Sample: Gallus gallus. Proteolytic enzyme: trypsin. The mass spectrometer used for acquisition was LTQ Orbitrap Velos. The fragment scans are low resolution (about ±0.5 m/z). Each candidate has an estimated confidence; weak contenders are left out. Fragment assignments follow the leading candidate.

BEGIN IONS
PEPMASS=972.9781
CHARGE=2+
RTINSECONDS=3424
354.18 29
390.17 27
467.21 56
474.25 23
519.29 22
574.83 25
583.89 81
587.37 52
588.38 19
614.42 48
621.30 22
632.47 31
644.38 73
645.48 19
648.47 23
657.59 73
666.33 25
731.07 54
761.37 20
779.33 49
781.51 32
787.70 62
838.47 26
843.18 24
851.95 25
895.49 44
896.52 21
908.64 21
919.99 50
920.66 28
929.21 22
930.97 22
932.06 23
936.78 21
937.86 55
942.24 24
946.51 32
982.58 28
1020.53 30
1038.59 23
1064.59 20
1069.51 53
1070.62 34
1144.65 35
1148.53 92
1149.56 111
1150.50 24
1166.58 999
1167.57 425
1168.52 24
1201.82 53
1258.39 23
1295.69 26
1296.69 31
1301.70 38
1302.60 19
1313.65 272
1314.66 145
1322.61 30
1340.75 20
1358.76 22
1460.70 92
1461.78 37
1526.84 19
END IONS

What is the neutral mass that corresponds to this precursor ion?
Result 1943.942 Da; calc: (m/z − 1.00728) × 2.

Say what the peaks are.
587.37 y6
644.38 y7 +G
781.51 y8 +H
838.47 y9 +G
895.49 y10 +G
982.58 y11 +S
1069.51 y12 +S
1166.58 y13 +P
583.89 y13++
1313.65 y14 +F
1460.70 y15 +F
731.07 y15++
851.95 y17++ +EL
908.64 y18++ +L
632.47 b5
779.33 b6 +F
1301.70 b12
1358.76 b13 +G
1526.84 b15 +PA
1148.53 y13-H2O
1149.56 y13-NH3
1295.69 y14-H2O
1296.69 y14-NH3
354.18 b3-H2O
467.21 b4-H2O
614.42 b5-H2O
761.37 b6-H2O
1340.75 b13-H2O
588.38 y6 isotope
645.48 y7 isotope
896.52 y10 isotope
1070.62 y12 isotope
1150.50 y13-NH3 isotope
1167.57 y13 isotope
1302.60 b12 isotope
1314.66 y14 isotope
1461.78 y15 isotope

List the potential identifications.
* ELELFFPSSGGHGPANSAK - 0.99

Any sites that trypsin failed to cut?
None present.